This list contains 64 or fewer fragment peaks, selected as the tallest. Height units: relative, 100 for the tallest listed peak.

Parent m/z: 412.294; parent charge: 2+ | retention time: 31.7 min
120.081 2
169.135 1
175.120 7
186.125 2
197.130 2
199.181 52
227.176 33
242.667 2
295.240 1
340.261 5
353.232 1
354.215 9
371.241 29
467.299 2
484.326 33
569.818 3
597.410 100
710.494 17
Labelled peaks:
175.120 y1+
371.241 y3+
484.326 y4+
242.667 y4++
597.410 y5+
710.494 y6+
227.176 b2+
340.261 b3+
353.232 y3-H2O+
354.215 y3-NH3+
467.299 y4-NH3+
199.181 a2+
169.135 PV-CO internal
197.130 PV internal
Putative peptide: LLLLPVR
Estimated confidence: high, 99%
Bond coverage: 5 of 6
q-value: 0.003
Observed mass: 822.573 Da
Residues whose order the peaks leave open: P5-V6

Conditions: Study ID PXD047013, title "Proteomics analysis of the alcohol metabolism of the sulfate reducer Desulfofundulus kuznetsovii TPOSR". This sample is of Desulfofundulus sp. TPOSR origin. Sample conditions: strain: TPOSR (DSM 110707); genome: GCF_011393055.1; material: cells; treatment: lactate (20 mM) as electron donor; time: mid-exponential phase. Protease for the digest: trypsin. The instrument in this experiment was Orbitrap Exploris 480; ions were fragmented by HCD.